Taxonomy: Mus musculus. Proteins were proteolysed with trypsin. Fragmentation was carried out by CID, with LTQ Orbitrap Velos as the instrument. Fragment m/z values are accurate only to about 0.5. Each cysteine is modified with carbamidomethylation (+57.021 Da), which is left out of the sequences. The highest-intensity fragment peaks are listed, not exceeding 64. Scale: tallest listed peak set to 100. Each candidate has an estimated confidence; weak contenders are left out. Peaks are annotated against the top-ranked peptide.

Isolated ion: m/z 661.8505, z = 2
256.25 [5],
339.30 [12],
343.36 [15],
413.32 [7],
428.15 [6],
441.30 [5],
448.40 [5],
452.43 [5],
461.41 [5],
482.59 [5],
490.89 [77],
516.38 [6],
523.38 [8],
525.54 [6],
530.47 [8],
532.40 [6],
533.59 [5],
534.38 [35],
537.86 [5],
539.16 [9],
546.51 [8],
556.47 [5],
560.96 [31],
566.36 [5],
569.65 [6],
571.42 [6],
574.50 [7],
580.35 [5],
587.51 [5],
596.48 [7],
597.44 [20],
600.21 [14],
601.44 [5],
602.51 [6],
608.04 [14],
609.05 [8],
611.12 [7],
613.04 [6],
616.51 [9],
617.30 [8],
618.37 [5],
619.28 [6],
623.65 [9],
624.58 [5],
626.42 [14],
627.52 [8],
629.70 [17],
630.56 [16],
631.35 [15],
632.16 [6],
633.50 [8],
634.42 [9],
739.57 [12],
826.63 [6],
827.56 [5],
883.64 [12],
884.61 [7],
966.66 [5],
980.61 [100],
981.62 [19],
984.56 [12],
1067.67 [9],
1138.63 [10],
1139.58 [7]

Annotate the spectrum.
y10: 980.61
y10^2: 490.89
y11^2: 534.38
y12-H2O^2: 560.96
y10 iso1: 981.62
b4: 343.36
y13^2: 626.42
b11: 984.56
y9: 883.64
y3: 339.30
y7: 739.57
y12 or b13: 1138.63
y11: 1067.67
y6-H2O: 634.42
y5: 523.38
y9 iso1: 884.61
y8: 826.63
b3: 256.25
b11-H2O: 966.66
b7-H2O: 566.36
a7: 556.47
y4: 452.43

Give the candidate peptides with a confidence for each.
ALASPGSSEALGPR(+10.01)
Estimated probability: 99%

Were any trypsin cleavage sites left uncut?
Missed sites: 0.

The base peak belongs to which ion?
m/z 980.61 is due to y10, that is, the last 10 residues (PGSSEALGPR), charge 1+.